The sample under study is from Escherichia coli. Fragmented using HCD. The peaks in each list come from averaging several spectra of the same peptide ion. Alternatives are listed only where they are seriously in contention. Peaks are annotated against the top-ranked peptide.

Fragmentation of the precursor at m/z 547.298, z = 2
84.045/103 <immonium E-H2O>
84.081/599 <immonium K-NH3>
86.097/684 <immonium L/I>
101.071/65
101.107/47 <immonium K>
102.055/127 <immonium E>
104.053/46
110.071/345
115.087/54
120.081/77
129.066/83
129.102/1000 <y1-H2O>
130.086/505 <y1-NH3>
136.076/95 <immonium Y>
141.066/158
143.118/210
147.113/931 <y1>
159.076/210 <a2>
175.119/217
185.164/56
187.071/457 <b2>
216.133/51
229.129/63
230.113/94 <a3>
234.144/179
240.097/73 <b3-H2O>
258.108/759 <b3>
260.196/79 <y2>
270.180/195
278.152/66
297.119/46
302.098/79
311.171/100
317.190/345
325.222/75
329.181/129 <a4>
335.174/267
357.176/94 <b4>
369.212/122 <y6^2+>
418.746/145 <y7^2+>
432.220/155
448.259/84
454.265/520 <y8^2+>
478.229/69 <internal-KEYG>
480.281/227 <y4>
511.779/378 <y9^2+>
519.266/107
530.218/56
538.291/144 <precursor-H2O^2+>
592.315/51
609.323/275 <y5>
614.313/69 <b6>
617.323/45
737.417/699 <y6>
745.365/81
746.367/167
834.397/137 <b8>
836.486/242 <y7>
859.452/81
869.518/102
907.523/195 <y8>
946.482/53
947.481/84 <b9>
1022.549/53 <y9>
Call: ADAVKEYGIK, 99%
Mods: none
Chemical formula: C49H80N12O16
Share of listed intensity explained: 71%